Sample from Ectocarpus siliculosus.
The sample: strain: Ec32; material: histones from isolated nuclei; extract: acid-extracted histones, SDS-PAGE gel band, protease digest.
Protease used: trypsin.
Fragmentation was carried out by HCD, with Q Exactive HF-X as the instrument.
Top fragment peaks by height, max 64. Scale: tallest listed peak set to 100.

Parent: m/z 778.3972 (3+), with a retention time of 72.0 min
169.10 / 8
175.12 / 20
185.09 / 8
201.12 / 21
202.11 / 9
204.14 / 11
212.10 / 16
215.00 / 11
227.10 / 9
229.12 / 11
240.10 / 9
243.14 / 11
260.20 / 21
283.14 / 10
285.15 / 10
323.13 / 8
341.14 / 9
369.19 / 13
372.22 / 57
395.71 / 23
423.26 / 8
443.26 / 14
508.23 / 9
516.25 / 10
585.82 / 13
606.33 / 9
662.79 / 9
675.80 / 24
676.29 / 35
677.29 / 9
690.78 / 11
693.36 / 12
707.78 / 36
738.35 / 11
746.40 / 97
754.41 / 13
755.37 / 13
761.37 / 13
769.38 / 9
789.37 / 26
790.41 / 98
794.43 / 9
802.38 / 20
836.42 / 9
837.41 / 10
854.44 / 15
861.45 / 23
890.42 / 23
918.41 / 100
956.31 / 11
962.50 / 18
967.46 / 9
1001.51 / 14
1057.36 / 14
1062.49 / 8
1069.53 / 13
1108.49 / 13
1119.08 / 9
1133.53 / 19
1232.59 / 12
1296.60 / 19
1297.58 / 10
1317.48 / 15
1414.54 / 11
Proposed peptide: SSGPVNNVVFLEQTAPSYAPAGK 99%
PTMs: none
Theoretical neutral mass: 2332.1699 Da
Precursor error: -0.1 ppm
Bond coverage: 11 of 22
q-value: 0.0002
Species: Ectocarpus siliculosus
Assignments:
- 204.14: y2
- 372.22: y4
- 395.71: y8++
- 443.26: y5
- 606.33: y6
- 693.36: y7
- 738.35: b8-NH3
- 755.37: b8
- 790.41: y8
- 836.42: b9-H2O
- 837.41: b9-NH3
- 854.44: b9
- 861.45: y9
- 962.50: y10
- 1001.51: b10